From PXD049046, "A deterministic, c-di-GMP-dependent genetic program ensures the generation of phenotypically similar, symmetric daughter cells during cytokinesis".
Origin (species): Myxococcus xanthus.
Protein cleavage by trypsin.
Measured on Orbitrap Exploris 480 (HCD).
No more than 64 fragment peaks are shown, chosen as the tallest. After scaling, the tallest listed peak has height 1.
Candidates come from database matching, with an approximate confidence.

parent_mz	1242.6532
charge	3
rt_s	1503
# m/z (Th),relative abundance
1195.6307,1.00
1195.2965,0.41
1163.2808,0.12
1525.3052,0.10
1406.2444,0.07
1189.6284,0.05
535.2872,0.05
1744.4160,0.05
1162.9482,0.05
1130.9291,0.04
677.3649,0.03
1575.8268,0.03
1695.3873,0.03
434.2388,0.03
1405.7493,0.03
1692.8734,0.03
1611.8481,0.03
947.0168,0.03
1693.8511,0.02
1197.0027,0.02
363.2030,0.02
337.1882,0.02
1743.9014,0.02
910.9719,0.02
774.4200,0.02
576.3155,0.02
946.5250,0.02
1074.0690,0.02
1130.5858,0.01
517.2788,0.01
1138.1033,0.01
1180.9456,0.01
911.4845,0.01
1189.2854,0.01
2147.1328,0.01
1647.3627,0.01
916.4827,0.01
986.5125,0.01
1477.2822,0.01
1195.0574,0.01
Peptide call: AAPPPAATPAAPAPAAEKPVEKPGHQVTSPFVGTFYR [probable]
Modifications: none
Monoisotopic mass: 3724.9366 Da
Backbone bonds with an ion: 11 of 36
From protein: Biotin carboxyl carrier protein of acetyl-CoA carboxylase (accB, Q1D0B8)
Location: 98-134
Taxon: Myxococcus xanthus
Precursor neutral mass: 3724.938 Da
Residues whose order the peaks leave open: P12-E21, P23-S29, P30-R37
Peak identities:
m/z 337.1882: b(4)
m/z 434.2388: b(5)
m/z 576.3155: b(7)
m/z 677.3649: b(8)
m/z 774.4200: b(9)
m/z 910.9719: y(16)^2
m/z 916.4827: b(11)
m/z 986.5125: y(8)
m/z 1162.9482: y(34)^3
m/z 1163.2808: y(34)^3 iso1
m/z 1195.2965: y(35)^3
m/z 1195.6307: y(35)^3 iso1
m/z 1405.7493: y(26)^2
m/z 1406.2444: y(26)^2 iso1
m/z 1525.3052: y(29)^2
m/z 1575.8268: y(30)^2
m/z 1692.8734: y(15)
m/z 1695.3873: y(33)^2
m/z 1743.9014: y(34)^2
m/z 1744.4160: y(34)^2 iso1